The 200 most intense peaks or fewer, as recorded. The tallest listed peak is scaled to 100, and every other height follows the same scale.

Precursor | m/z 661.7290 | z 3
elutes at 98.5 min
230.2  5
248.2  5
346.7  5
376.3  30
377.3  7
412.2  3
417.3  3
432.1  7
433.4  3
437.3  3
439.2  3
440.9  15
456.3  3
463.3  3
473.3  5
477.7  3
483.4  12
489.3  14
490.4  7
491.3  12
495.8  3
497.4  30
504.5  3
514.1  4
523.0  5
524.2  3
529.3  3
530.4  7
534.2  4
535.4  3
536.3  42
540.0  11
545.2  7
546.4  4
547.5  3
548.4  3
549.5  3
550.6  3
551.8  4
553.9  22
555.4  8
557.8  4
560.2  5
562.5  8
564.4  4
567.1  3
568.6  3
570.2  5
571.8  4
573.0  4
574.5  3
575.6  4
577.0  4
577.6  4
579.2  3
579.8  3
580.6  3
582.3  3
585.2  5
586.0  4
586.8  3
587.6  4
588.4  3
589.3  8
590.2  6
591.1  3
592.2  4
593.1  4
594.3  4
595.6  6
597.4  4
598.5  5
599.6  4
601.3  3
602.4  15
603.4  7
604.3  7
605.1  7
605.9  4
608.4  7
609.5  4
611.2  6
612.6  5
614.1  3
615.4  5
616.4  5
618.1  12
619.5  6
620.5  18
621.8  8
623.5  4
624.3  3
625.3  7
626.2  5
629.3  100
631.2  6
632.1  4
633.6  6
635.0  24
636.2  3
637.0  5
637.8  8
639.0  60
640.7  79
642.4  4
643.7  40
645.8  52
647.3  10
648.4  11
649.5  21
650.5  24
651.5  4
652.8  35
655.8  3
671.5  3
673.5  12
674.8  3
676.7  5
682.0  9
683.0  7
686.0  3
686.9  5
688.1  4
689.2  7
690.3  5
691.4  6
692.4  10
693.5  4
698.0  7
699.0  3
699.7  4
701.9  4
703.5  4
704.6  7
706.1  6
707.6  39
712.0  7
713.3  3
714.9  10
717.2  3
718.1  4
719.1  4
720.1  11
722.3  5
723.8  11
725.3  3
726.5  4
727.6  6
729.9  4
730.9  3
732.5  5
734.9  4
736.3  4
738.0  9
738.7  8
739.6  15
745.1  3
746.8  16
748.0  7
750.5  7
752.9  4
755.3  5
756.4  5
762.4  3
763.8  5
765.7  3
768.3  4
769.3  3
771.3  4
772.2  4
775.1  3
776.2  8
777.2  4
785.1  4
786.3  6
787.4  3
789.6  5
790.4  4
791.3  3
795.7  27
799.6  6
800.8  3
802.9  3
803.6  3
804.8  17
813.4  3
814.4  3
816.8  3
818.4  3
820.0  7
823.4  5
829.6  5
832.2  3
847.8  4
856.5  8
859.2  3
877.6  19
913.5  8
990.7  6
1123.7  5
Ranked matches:
1. (tmt)-LLVHMGLLK(ac)SEDK(tmt) - almost certain
Modified residues: a TMT 6/10/11-plex tag on the N-terminus, acetylation on K9 and a TMT 6/10/11-plex tag on K13
Formula: C84[13C]8H157N19[15N]2O24S
Share of listed intensity explained: 23%
Bonds covered: 9 of 12
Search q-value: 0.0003
Taxon: Homo sapiens
Precursor neutral mass: 1982.165 Da
Labelled peaks: 376.3 y1; 377.3 y1 M+1; 440.9 b6²⁺; 491.3 y2; 497.4 b7²⁺; 553.9 b8²⁺; 602.4 y3-H2O; 603.4 y3-H2O M+1; 620.5 y3; 639.0 b9²⁺; 673.5 b10-H2O²⁺; 692.4 b4; 693.5 b4 M+1; 707.6 y4; 714.9 y10²⁺; 738.0 b11-H2O²⁺; 746.8 b11²⁺; 795.7 b12-H2O²⁺ or a5; 804.8 b12²⁺; 877.6 y5

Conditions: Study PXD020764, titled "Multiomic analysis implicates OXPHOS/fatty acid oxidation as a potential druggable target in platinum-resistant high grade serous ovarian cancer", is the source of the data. The sample was sourced from Homo sapiens. Experimental condition: material: cells; health: high grade serous ovarian cancer; extract: acetyl-lysine peptide enrichment (acetylome); multiplexed conditions: cell line pairs (platinum-sensitive and resistant), carboplatin 8 h, 24 h or vehicle, plus bridge channel. The digesting enzyme was trypsin. Precursors were fragmented using CID; instrument: Orbitrap Fusion. Low-resolution MS/MS; allow 0.5 m/z on fragment masses.